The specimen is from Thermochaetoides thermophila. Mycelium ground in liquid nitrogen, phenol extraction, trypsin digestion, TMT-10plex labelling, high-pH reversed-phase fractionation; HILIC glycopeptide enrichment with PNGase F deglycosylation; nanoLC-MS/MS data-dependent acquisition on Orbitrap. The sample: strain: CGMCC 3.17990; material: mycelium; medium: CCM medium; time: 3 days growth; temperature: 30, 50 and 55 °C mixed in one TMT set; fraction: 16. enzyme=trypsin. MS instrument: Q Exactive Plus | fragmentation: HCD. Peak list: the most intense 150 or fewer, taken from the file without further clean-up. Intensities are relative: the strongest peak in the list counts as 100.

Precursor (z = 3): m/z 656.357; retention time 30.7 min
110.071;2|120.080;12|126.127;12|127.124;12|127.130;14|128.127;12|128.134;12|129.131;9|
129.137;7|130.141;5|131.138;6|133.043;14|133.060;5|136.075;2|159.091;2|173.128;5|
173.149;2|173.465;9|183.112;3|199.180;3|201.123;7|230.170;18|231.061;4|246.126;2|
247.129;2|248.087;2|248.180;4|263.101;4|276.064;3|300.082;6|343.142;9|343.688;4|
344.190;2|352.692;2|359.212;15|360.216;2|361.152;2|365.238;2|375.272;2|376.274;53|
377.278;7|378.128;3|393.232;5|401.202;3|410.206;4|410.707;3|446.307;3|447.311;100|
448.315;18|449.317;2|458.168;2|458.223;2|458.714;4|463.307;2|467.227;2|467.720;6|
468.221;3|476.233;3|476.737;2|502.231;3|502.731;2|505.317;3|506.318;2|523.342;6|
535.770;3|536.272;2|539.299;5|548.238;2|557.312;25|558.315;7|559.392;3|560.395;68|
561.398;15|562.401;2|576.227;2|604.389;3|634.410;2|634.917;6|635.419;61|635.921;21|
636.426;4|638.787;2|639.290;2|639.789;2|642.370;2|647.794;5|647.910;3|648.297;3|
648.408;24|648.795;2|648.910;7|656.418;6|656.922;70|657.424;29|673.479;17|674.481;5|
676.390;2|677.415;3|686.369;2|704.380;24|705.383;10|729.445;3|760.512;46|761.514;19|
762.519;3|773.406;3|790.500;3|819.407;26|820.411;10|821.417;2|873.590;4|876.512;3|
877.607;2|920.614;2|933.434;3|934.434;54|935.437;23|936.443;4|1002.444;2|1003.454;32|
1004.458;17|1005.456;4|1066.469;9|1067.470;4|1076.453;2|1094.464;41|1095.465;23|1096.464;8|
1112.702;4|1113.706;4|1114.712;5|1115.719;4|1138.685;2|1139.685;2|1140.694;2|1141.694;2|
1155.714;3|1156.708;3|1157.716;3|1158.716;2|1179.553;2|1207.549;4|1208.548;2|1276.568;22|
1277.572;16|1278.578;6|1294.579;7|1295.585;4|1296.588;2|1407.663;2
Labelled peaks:
376.274  y1 +K(tmt)
447.311  y2 +A
560.395  y3 +L
673.479  y4 +L
760.512  y5 +S
873.590  y6 +I
359.212  b1 +(tmt)-E
557.312  b3 +PT
704.380  b4 +F
819.407  b5 +D
934.434  b6 +D
1094.464  b7 +C(cam)
1207.549  b8 +I
1294.579  b9 +S
1407.663  b10 +L
539.299  b3-H2O
686.369  b4-H2O
1076.453  b7-H2O
1276.568  b9-H2O
676.390  a4
1066.469  a7
1179.553  a8
173.128  int(IS-CO)
183.112  int(IS-H2O)
201.123  int(IS)
231.061  int(DD)
263.101  int(FD)
276.064  int(DC(cam))
343.142  int(C(cam)IS-H2O)
361.152  int(C(cam)IS)
378.128  int(FDD)
576.227  int(PTFDD)
120.080  imm F
133.043  imm C(cam)
230.170  intact tag
126.127  reporter ion
127.124  reporter ion
127.130  reporter ion
128.127  reporter ion
128.134  reporter ion
129.131  reporter ion
129.137  reporter ion
130.141  reporter ion
131.138  reporter ion
360.216  b1 isotope
377.278  y1 isotope
448.315  y2 isotope
449.317  y2 2nd isotope
558.315  b3 isotope
561.398  y3 isotope
562.401  y3 2nd isotope
674.481  y4 isotope
705.383  b4 isotope
761.514  y5 isotope
762.519  y5 2nd isotope
820.411  b5 isotope
821.417  b5 2nd isotope
935.437  b6 isotope
936.443  b6 2nd isotope
1067.470  a7 isotope
1095.465  b7 isotope
1096.464  b7 2nd isotope
1208.548  b8 isotope
1277.572  b9-H2O isotope
1278.578  b9-H2O 2nd isotope
1295.585  b9 isotope
1296.588  b9 2nd isotope
Proposed peptide: (tmt)-EPTFDDC(cam)ISLLAK(tmt) (0.99)
PTMs: a TMT 6/10/11-plex tag on the N-terminus, carbamidomethylation on C7 and a TMT 6/10/11-plex tag on K13 | Formula: C82[13C]8H145N17[15N]2O27S | Theoretical neutral mass: 1966.0487 Da | Explained intensity: 65% | Cleavages seen: 11 of 12 | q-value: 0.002 | Protein's organism: Chaetomium thermophilum | Peptide ends: one end was not made by the enzyme | Residues the ladder does not order: P2-T3